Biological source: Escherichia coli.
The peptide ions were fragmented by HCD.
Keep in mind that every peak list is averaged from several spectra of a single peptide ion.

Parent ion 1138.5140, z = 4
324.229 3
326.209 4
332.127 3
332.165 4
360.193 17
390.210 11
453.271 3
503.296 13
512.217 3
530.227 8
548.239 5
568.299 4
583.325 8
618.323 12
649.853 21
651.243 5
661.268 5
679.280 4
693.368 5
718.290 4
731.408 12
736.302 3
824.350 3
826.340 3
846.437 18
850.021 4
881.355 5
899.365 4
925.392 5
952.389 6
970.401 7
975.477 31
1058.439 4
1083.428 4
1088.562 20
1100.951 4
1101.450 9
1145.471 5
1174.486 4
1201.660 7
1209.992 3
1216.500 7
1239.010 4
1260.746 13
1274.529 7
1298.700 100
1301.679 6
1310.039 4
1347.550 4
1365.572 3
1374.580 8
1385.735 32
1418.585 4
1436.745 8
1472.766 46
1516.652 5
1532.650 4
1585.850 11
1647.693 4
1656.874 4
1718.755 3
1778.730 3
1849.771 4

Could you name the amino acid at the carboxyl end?
The residue is arginine (R).

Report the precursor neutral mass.
4550.027 Da, i.e. (m/z − 1.00728) × 4.

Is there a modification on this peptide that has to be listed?
Yes, namely oxidation on M28.

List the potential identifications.
TVMSEMGYAMMGSGVASGEDRAEEAAEM(ox)AISSPLLEDIDLSGAR
Certainty: near certain

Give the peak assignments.
1298.700,y_12
1472.766,y_14
1385.735,y_13
975.477,y_9
649.853,y_12²⁺
1088.562,y_10
846.437,y_8
503.296,y_5
618.323,y_6
731.408,y_7
1585.850,y_15
390.210,y_4
1101.450,b_10
530.227,b_5-H2O
1374.580,b_27²⁺
1201.660,y_11
1274.529,b_25²⁺
970.401,b_9
952.389,b_9-H2O
548.239,b_5
881.355,b_8-H2O
693.368,y_13²⁺
661.268,b_6-H2O
899.365,b_8
1656.874,y_16
1174.486,b_23²⁺
679.280,b_6
1083.428,b_10-H2O
1239.010,b_24²⁺
568.299,int PLLED
718.290,b_7-H2O
1310.039,b_26²⁺
332.165,b_3
1100.951,b_22-H2O²⁺
1365.572,b_27-H2O²⁺
736.302,b_7
324.229,int PLL
453.271,int PLLE